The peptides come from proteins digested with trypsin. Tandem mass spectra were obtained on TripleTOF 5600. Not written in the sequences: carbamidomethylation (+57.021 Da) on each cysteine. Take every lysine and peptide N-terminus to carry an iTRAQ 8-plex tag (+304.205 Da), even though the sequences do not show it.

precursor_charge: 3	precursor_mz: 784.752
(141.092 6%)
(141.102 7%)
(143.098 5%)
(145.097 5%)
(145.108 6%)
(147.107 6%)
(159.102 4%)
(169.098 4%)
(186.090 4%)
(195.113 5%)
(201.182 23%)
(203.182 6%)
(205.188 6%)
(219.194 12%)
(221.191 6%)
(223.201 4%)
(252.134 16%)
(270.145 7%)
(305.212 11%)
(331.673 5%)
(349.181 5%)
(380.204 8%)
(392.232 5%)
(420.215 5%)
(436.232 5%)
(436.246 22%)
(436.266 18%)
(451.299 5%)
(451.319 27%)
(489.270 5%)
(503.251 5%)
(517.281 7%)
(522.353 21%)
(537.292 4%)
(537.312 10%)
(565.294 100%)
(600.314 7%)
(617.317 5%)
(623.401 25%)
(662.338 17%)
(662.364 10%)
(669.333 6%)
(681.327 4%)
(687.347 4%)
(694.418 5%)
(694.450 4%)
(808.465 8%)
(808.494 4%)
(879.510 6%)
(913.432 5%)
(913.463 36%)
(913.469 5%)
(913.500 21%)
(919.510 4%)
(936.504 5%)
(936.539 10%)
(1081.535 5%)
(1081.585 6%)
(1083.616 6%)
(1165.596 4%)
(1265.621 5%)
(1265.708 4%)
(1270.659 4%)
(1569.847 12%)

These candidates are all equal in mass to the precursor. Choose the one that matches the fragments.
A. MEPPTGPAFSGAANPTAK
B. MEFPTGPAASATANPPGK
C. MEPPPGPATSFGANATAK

C, sequence MEPPPGPATSFGANATAK. b and y ions matched: 6 for A, 3 for B and 13 for C.

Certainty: 0.99
Peak annotations:
141.102  int(PA-CO)
169.098  int(PA)
195.113  int(PP)
252.134  int(PPG)
270.145  int(PAT)
305.212  whole tag
436.246  b1
451.319  y1
522.353  y2
537.292  a2
565.294  b2
623.401  y3
662.338  b3
694.450  y4
808.494  y5
879.510  y6
913.469  b6
919.510  y7-NH3
936.539  y7
1081.585  b8
1083.616  y8